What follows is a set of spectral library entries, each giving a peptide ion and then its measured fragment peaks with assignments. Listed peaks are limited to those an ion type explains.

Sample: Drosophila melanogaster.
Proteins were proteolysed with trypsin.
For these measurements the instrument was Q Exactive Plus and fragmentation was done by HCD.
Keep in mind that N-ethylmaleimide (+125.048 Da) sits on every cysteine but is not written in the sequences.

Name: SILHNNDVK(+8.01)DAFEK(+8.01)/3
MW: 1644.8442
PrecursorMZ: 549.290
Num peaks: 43
120.081 8 immonium F
137.117 47 y1-18
155.127 20 y1
159.077 8 internal-DA-28
173.129 100 a2
187.072 12 internal-DA
201.124 34 b2
223.155 4 internal-LH-28
236.185 3 internal-VK(+8.01)
251.151 19 internal-LH
252.109 4 internal-HN
266.159 6 y2-18
284.170 7 y2
314.208 3 b3
344.120 3 internal-NND
365.194 3 internal-LHN
377.210 11 y6^2+
397.693 6 b7^2+
423.273 3 a4
426.744 52 y7^2+
431.239 4 y3
444.888 7 y11^3+
451.267 9 b4
481.179 10 internal-HNND
482.584 31 y12^3+
502.275 15 y4
543.285 3 parent-18^3+
565.310 4 b5
572.795 5 b10^2+
617.303 37 y5
657.825 6 y11-18^2+
666.830 56 y11^2+
714.367 4 y12-18^2+
714.861 5 y12-17^2+
723.372 58 y12^2+
753.412 19 y6
777.354 3 b7-17
794.380 36 b7
852.483 4 y7
893.448 9 b8
967.507 3 y8
1081.548 3 y9
1195.593 13 y10
Estimated probability: 99%

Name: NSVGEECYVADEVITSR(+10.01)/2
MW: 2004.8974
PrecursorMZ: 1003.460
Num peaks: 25
174.087 13 a2
185.128 29 y1
202.083 33 b2
272.159 13 y2
283.140 38 b3-18
284.124 10 b3-17
286.140 12 internal-VGE
301.151 42 b3
358.174 10 b4
373.207 43 y3
415.183 14 internal-VGEE
486.293 35 y4
487.217 9 b5
567.350 29 y5-18
585.359 18 y5
714.401 16 y6
829.430 40 y7
900.468 96 y8
902.921 13 y15^2+
994.447 9 parent-18^2+
999.536 56 y9
1162.599 45 y10
1390.655 69 y11
1648.741 20 y13
1705.761 100 y14
Estimated probability: 99%

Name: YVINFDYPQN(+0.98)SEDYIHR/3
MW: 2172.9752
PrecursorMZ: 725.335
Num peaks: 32
175.119 19 y1
185.165 7 internal-VI-28
200.139 5 internal-IN-28
213.160 7 internal-VI
226.119 15 internal-PQ
228.135 17 internal-IN
234.124 7 internal-NF-28
235.144 100 a2
262.119 17 internal-NF
263.139 56 b2
312.178 13 y2
341.147 10 internal-PQN(+0.98)
375.204 4 internal-INF
376.224 6 b3
377.146 22 internal-NFD
425.263 8 y3
490.233 11 internal-INFD
540.210 7 internal-NFDY
573.248 5 y9-17^2+
588.327 11 y4
621.281 7 y10-18^2+
630.293 72 y10^2+
703.355 9 y5
711.819 30 y11^2+
752.362 4 b6
832.395 9 y6
899.887 12 y14^2+
919.427 21 y7
947.921 5 y15-17^2+
948.420 6 y15-17^2+ isotope
1034.457 43 y8
1537.666 4 y12
Estimated probability: 95%